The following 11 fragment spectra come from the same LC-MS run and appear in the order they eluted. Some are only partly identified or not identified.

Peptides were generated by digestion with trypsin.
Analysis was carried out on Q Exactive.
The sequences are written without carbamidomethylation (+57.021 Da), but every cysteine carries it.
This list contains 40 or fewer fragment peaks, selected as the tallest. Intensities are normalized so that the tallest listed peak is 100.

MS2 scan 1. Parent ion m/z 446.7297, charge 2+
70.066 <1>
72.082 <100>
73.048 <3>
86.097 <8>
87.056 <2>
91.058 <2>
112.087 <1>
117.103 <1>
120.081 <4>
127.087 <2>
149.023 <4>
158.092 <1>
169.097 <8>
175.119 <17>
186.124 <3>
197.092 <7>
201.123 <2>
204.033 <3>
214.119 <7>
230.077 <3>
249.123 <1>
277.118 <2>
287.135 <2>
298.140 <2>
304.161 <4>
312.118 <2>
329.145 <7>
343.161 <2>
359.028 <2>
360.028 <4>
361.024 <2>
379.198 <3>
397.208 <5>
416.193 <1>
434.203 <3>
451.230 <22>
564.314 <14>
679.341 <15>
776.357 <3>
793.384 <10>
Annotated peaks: -
Proposed sequence: no reliable match

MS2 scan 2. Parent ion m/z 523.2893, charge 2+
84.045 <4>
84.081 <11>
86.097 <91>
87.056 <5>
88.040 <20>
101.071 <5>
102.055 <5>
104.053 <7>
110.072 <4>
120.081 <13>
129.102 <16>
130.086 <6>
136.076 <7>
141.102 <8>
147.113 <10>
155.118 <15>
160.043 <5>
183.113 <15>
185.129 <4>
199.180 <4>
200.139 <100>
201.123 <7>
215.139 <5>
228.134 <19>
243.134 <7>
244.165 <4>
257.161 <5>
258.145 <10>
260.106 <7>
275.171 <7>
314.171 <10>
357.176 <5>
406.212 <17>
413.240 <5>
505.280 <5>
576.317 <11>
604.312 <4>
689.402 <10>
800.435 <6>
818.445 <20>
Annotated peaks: -
Proposed sequence: none found

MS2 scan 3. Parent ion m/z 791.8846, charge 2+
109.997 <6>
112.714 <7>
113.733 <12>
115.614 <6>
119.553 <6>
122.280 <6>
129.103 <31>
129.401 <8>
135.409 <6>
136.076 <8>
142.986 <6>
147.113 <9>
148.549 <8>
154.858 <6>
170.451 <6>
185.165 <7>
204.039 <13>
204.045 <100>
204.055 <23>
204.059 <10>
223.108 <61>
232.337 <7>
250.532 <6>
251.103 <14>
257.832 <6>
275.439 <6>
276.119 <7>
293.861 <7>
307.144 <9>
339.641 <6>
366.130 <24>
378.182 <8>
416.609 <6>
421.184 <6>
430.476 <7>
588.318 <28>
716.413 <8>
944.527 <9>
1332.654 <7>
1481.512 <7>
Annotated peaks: -
Proposed sequence: not identified

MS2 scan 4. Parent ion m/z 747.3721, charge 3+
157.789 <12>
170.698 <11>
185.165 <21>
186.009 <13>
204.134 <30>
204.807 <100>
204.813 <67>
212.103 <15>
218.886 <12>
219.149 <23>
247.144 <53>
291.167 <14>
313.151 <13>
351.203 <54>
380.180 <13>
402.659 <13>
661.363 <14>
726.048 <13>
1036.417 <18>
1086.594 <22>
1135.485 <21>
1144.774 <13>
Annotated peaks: 204.134 (y2) | 313.151 (int PNT) | 351.203 (y3) | 661.363 (y6) | 1086.594 (y10)
Proposed sequence: KYDDQDNFKPNTLNPVFGK, 0.60 or something unlisted, 0.40

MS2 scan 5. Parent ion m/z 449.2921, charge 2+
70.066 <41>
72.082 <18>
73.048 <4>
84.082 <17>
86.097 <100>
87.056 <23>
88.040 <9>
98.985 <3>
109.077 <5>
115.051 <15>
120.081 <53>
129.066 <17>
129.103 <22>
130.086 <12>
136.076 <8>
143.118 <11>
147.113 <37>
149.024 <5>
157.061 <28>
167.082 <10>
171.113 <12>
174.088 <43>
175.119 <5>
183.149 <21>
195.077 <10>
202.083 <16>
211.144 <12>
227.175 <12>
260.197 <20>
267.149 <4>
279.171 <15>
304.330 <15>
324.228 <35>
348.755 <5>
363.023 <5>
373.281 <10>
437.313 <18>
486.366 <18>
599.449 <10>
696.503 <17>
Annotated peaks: 70.066 (P immonium) | 84.082 (K-NH3 immonium) | 86.097 (L/I immonium) | 87.056 (a1) | 129.103 (y1-H2O) | 130.086 (y1-NH3) | 147.113 (y1) | 174.088 (a2) | 183.149 (int PI-CO) | 202.083 (b2) | 211.144 (int PI) | 227.175 (int IL) | 260.197 (y2) | 324.228 (int PIL) | 348.755 (y6²⁺) | 373.281 (y3) | 437.313 (int PILI) | 486.366 (y4) | 599.449 (y5) | 696.503 (y6)
Proposed sequence: NSPILILK, 0.95
Theoretical neutral mass: 896.5695 Da
Residues the ladder does not order: N1-S2

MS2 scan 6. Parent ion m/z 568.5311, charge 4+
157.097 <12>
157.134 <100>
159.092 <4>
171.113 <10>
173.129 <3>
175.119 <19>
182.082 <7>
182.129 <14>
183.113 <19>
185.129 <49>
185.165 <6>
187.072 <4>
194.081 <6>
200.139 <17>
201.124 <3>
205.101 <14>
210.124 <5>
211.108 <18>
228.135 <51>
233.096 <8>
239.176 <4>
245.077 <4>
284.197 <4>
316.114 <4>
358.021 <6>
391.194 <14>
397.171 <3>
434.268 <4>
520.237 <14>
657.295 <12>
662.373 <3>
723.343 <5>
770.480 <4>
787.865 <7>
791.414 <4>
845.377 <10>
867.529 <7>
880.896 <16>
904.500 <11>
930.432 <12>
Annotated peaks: -
Proposed sequence: no reliable match

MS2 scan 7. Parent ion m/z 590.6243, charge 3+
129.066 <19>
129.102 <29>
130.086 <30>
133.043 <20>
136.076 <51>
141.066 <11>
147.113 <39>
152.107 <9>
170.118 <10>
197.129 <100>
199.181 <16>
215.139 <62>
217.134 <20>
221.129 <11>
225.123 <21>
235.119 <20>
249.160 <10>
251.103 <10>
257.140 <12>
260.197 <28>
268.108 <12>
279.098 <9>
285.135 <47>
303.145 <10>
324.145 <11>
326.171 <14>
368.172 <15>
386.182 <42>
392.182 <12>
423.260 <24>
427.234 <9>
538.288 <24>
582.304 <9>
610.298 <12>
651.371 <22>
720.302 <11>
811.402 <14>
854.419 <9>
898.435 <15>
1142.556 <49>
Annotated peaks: -
Proposed sequence: no confident match

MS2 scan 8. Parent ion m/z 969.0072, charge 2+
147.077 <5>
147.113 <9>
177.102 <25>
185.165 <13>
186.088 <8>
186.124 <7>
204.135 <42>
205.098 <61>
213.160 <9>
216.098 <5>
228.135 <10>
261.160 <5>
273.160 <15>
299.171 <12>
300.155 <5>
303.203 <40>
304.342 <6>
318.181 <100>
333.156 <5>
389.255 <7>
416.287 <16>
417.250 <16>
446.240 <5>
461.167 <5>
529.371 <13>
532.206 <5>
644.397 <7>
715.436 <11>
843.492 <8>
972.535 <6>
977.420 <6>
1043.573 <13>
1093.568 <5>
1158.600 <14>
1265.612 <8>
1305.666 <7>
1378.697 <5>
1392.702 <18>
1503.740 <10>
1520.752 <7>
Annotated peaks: 186.088 (b2) | 299.171 (b3) | 1093.568 (y11) | 1265.612 (y13) | 1378.697 (y14)
Proposed sequence: NAILFLGDGMSVTTVTAAR, 0.55 or something unlisted, 0.45

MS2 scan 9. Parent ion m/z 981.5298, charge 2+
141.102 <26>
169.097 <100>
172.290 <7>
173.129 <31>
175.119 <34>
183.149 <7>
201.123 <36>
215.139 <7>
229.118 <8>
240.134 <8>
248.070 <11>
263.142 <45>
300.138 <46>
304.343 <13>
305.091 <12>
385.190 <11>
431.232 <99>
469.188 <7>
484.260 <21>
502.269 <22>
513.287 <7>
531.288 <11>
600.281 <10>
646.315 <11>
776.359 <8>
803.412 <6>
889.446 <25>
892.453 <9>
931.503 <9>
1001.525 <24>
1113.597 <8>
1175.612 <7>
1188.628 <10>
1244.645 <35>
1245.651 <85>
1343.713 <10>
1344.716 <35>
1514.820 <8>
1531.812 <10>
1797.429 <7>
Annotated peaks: -
Proposed sequence: not identified

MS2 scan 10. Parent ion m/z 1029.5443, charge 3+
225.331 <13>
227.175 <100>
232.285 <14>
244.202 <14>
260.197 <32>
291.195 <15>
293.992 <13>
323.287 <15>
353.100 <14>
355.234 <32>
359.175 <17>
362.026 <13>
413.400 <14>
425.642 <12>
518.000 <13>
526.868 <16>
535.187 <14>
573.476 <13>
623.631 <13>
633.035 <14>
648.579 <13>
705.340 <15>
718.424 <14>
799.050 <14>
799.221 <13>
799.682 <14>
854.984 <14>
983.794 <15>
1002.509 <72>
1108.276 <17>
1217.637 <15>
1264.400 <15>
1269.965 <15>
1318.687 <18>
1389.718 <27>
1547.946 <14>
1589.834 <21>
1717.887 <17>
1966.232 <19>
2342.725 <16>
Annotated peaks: -
Proposed sequence: no peptide assigned

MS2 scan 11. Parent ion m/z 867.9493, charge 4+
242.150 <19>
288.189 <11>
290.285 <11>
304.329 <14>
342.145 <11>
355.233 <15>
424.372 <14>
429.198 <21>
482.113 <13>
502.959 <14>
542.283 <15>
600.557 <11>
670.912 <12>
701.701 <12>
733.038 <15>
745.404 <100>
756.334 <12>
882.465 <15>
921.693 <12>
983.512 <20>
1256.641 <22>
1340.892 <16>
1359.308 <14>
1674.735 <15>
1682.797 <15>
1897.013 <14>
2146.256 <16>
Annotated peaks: 242.150 (int GAI) | 355.233 (int GAII) | 429.198 (b4) | 542.283 (b5) | 745.404 (y6) | 882.465 (y7) | 983.512 (y8) | 1256.641 (y11)
Proposed sequence: GIEEILDNEGTTTGAIILGALMTTATHPLTCVR, 0.60 or something unlisted, 0.40